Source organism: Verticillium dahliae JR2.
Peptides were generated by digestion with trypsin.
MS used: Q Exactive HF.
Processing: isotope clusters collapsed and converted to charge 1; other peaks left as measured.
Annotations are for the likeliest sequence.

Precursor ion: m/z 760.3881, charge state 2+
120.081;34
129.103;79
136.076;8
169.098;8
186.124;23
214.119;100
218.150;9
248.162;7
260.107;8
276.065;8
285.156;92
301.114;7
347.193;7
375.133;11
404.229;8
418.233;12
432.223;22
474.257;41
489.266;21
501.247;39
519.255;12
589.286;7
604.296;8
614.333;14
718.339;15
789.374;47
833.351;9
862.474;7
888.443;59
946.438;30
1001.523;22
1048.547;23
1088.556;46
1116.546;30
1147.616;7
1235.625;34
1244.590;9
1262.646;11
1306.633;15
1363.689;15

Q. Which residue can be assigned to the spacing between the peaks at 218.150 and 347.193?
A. The gap is 129.043, which matches glutamate (E), residue mass 129.043.

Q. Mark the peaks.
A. y2 +AK (218.150), y3 +E (347.193), y4 +A (418.233), y5 +A (489.266), y6 +D (604.296), y7 +N (718.339), y8 +A (789.374), y9 +V (888.443), y10 +I (1001.523), y11 +S (1088.556), y12 +F (1235.625), y14 +GA (1363.689), b2 +[Carbamidomethyl]-VG (214.119), b3 +A (285.156), b4 +F (432.223), b5 +S (519.255), b5-H2O (501.247), b6-H2O (614.333), a1 (129.103), a2 (186.124), a4 (404.229), int(AND) (301.114), F immonium (120.081)

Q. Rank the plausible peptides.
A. [Carbamidomethyl]-VGAFSIVANDAAEAK, probability 90%

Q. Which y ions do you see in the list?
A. y2, y3, y4, y5, y6, y7, y8, y9, y10, y11, y12 and y14.

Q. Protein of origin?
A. Aspartate aminotransferase (BJF96_g1275, A0AA45APW3), residues 291 to 305; it is shared, with other genes numbering 1.

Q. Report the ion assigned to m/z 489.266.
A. Ion y5 is the peak at m/z 489.266: the last 5 residues (AAEAK), charge 1+.